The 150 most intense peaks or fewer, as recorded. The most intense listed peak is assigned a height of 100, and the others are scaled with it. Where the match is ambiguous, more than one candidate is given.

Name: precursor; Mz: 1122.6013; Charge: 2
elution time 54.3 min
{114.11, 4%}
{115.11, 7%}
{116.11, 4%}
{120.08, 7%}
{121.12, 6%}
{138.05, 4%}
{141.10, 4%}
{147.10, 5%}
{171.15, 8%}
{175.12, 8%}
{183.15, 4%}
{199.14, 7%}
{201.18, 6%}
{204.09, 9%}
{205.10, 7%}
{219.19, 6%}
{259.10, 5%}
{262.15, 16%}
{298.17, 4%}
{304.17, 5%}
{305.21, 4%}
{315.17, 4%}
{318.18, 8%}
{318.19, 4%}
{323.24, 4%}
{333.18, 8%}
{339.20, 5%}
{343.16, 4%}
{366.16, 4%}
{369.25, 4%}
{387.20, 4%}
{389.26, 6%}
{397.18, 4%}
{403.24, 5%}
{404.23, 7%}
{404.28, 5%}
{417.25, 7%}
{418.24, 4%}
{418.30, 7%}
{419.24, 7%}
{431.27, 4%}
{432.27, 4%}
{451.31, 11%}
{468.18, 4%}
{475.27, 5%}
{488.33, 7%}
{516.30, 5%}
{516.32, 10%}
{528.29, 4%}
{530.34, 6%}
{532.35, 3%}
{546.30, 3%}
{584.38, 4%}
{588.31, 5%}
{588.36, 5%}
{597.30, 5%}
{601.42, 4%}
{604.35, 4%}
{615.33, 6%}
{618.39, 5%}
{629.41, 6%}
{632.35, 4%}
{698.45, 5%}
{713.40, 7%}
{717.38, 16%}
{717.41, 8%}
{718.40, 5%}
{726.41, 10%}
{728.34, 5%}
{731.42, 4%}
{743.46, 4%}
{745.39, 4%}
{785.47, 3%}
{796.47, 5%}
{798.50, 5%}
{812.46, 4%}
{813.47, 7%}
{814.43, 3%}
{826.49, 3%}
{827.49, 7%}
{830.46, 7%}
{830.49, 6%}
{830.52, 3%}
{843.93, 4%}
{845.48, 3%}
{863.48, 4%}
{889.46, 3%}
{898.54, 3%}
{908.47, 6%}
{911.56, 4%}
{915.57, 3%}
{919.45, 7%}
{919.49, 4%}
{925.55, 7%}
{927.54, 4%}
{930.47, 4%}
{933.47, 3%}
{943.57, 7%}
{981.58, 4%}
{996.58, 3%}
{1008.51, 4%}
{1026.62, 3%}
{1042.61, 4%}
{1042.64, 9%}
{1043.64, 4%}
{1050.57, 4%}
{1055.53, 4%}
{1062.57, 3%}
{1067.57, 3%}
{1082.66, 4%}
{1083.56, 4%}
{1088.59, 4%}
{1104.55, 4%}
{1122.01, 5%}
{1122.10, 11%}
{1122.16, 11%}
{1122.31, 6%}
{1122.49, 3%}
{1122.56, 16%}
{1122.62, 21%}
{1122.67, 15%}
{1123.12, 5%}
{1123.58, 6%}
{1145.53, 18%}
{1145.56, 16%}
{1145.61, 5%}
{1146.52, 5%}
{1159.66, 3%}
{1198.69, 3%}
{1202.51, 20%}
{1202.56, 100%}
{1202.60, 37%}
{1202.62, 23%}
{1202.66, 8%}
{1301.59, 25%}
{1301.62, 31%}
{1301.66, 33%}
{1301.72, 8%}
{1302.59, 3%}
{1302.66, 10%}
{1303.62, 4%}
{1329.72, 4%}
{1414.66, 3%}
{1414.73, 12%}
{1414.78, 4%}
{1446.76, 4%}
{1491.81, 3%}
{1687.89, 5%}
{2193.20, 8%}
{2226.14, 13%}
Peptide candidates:
1. VVLGFLNSLVGPESDELAAASR: 99%
Elemental formula: C99H162N26O33
Monoisotopic mass: 2243.1798 Da
Matched intensity: 33%
Bond coverage: 16 of 21
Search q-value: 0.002
Source protein: Protein disulfide-isomerase (Ahy_B08g094091, A0A444Y833)
Organism: Arachis hypogaea
Annotated peaks:
  114.11 tag reporter
  115.11 tag reporter
  116.11 tag reporter
  121.12 tag reporter
  171.15 a2
  175.12 y1
  199.14 b2
  262.15 y2
  315.17 int LNS
  369.25 b4
  387.20 y4-NH3
  404.23 y4
  431.27 int LGFL
  475.27 y5
  488.33 a5
  516.32 b5
  588.36 y6
  601.42 a6
  629.41 b6
  717.38 y7
  726.41 b7-NH3
  743.46 b7
  812.46 b8-H2O
  813.47 b8-NH3
  830.49 b8
  919.45 y9
  925.55 b9-H2O
  943.57 b9
  1042.64 b10
  1145.53 y11
  1202.56 y12
  1301.62 y13
  1414.73 y14

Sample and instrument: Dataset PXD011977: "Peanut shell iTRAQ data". Sampled organism(s): Arachis hypogaea. The proteins underwent trypsin digestion. Mass spectrometer used: TripleTOF 5600.